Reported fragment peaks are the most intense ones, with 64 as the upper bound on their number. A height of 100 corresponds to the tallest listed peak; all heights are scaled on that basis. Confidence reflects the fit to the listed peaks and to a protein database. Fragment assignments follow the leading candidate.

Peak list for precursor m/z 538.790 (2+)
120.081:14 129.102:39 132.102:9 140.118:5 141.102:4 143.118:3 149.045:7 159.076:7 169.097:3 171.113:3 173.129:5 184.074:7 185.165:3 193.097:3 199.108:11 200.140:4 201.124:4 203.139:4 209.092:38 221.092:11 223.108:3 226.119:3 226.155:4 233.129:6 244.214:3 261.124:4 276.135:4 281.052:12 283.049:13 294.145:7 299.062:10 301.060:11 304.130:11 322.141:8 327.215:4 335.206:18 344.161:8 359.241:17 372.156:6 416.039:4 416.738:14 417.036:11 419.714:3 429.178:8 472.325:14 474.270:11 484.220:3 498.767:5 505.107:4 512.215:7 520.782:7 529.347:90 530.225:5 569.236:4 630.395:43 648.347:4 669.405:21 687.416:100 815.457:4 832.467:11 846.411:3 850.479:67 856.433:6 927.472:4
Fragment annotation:
132.102 y1
203.139 y2
359.241 y3
472.325 y4
529.347 y5
630.395 y6
687.416 y7
850.479 y8
474.270 y9^2
669.405 y7-18
335.206 y7-18^2
832.467 y8-18
416.738 y8-18^2
209.092 b2-18
372.156 b3-18
429.178 b4-18
530.225 b5-18
856.433 b8-18
927.472 b9-18
199.108 a2
143.118 GL-28 internal
159.076 GT internal
171.113 GL internal
193.097 YG-28 internal
221.092 YG internal
233.129 PY-28 internal
261.124 PY internal
304.130 YGT-18 internal
322.141 YGT internal
327.215 GLR internal
Possible sequences:
* EPYGTGLRAL	0.99
Calculated mass: 1075.5662 Da | Intensity explained: 71% | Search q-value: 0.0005 | Protein match: KN motif and ankyrin repeat domain-containing protein 2 (KANK2, Q63ZY3) | Residues: 358-367 | Taxon: Homo sapiens | Stretches of unproven order: none

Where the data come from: The analysed material came from Homo sapiens. Recorded for this sample: clinical group: metastatic ovarian cancer; extract: HLA class I immunopeptidome. Take into account that no protease digestion was applied to these peptides. The spectra come from Orbitrap Eclipse, and fragmentation was by HCD.